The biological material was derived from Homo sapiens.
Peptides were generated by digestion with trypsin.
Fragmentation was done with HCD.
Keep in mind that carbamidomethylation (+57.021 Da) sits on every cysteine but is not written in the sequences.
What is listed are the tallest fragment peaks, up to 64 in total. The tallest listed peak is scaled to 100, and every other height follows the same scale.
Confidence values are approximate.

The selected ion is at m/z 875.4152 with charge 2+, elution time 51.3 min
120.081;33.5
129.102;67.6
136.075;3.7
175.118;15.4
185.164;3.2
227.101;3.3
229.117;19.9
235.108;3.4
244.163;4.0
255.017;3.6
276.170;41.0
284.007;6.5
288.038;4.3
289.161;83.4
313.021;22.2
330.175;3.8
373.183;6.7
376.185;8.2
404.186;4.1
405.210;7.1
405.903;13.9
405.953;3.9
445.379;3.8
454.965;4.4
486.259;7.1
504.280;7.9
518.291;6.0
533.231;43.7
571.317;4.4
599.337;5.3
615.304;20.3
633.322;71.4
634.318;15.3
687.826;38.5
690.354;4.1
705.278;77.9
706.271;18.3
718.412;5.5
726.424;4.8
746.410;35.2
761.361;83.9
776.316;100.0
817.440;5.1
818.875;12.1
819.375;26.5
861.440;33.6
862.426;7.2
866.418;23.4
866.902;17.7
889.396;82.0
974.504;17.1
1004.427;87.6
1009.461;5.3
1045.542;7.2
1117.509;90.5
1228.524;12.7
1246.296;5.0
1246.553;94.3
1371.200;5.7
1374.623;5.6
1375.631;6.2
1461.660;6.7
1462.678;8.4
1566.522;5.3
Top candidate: IDFKELDIAGDEDNR
Posterior probability: 99%
Alternative assignments: none found
Formula: C74H116N20O29; Monoisotopic mass: 1748.8217 Da; Precursor mass error: -3.3 ppm; Intensity explained: 78%; Backbone bonds with an ion: 13 of 14; Protein: SH3 domain-binding glutamic acid-rich protein (SH3BGR, P55822); Position in protein: 95-109; Species: Homo sapiens; Measured neutral mass: 1748.816 Da; Order not shown by the fragments: G10-D11
Peaks accounted for: {"175.118": "y1", "289.161": "y2", "404.186": "y3", "533.231": "y4", "705.278": "y6", "776.316": "y7", "889.396": "y8", "1004.427": "y9", "1117.509": "y10", "1246.553": "y11", "687.826": "y12++", "761.361": "y13++", "818.875": "y14++", "229.117": "b2", "376.185": "b3", "504.280": "b4", "633.322": "b5", "746.410": "b6", "861.440": "b7", "1045.542": "b9", "1461.660": "b13", "615.304": "b5-H2O", "718.412": "a6", "866.418": "precursor-H2O++", "866.902": "precursor-NH3++", "276.170": "internal FK", "405.210": "internal FKE", "120.081": "imm. F"}